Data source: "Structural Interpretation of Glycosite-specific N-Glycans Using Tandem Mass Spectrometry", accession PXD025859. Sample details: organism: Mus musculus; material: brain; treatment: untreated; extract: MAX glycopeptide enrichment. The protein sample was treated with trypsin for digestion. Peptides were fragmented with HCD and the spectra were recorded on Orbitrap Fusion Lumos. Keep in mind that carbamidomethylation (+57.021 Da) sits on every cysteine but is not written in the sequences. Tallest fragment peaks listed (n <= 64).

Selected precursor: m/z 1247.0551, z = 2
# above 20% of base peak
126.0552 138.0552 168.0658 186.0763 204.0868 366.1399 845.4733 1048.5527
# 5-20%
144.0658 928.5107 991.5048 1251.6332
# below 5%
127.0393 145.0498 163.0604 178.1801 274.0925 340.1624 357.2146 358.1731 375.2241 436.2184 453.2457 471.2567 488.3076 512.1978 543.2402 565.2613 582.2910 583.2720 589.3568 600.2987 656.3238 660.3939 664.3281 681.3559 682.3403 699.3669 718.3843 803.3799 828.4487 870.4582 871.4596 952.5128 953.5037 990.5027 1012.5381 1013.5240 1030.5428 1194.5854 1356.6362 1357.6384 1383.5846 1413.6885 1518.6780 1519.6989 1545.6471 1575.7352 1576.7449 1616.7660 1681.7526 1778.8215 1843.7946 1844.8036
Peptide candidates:
  AN(+1647.61)ATIEVK (fairly high)
Mods: an N-glycan of composition HexNAc5Hex3Fuc1 on N2
Elemental formula: C100H169N15O57
Calculated monoisotopic mass: 2492.0787 Da
Error: +6.8 ppm
Intensity explained: 80%
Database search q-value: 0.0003
Observed mass: 2492.096 Da
Residues whose order the peaks leave open: A1-N2
Interpreted peaks:
y3 375.2241
y4 488.3076
y5 589.3568
y6 660.3939
b4 358.1731
b5 471.2567
b6 600.2987
b7 699.3669
y3-H2O 357.2146
b4-H2O 340.1624
b5-H2O 453.2457
b6-H2O 582.2910
b6-NH3 583.2720
b7-H2O 681.3559
b7-NH3 682.3403
HexNAc fragment 138.0552
HexNAc fragment 144.0658
HexNAc-2H2O 168.0658
HexNAc-H2O 186.0763
HexNAc 204.0868
HexHexNAc 366.1399
HexHexNAcFuc 512.1978
Y0 845.4733
Y1 1048.5527
Y2 1251.6332
Y3 1413.6885
Y4 1575.7352
Y4 isotope 1576.7449